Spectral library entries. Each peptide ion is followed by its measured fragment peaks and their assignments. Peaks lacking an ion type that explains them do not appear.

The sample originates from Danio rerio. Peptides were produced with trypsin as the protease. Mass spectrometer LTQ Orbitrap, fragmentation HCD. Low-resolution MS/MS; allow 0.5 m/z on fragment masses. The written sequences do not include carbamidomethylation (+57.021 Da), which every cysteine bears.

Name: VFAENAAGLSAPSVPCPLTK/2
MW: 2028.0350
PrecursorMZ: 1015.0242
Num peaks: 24
247.26 59 b2
458.27 225 y4
459.18 93 y4 M+1
533.22 108 a5
615.33 168 b6-NH3
715.36 891 y6
716.30 206 y6 M+1
743.42 194 b8-NH3
856.41 124 b9-NH3
873.33 93 b9
901.40 117 y8
998.54 999 y9
999.43 252 y9 M+1
1069.56 264 y10
1070.59 134 y10 M+1
1156.59 464 y11
1157.58 319 y11 M+1
1269.73 136 y12
1270.76 108 y12 M+1
1308.78 52 y13-H2O
1326.74 207 y13
1327.65 181 y13 M+1
1397.81 156 y14
1582.82 62 y16
Estimated probability: 99%

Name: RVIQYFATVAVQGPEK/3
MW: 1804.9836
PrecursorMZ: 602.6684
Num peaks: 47
120.24 335 imm. F
136.16 305 imm. Y
147.16 53 y1
249.32 82 b4++
330.76 97 b5++
369.35 65 b3
373.27 126 y3
404.42 108 b6++
430.30 406 y4
431.28 76 y4 M+1
481.41 250 b8-H2O++
490.40 147 b8++
497.40 401 b4
530.93 163 b9-H2O++
540.20 95 b9++ or y5-H2O
541.26 164 y5-NH3
558.31 196 y5
596.86 152 p-H2O+++
632.45 126 a5
657.37 408 y6
658.33 99 y6 M+1
660.41 807 b5
661.38 248 b5 M+1
711.36 35 y7-NH3
728.40 999 y7
729.39 296 y7 M+1
779.48 77 a6
807.44 334 b6
808.41 119 b6 M+1
827.44 290 y8
828.42 105 y8 M+1
878.47 351 b7
879.46 144 b7 M+1
928.50 289 y9
961.52 395 b8-H2O
962.52 177 b8-H2O M+1
979.51 296 b8
980.54 130 b8 M+1
999.54 230 y10
1000.47 83 y10 M+1
1078.60 53 b9
1079.60 29 b9 M+1
1128.57 28 y11-H2O
1146.60 40 y11
1149.57 71 b10
1150.63 41 b10 M+1
1248.70 29 b11
Estimated probability: 99%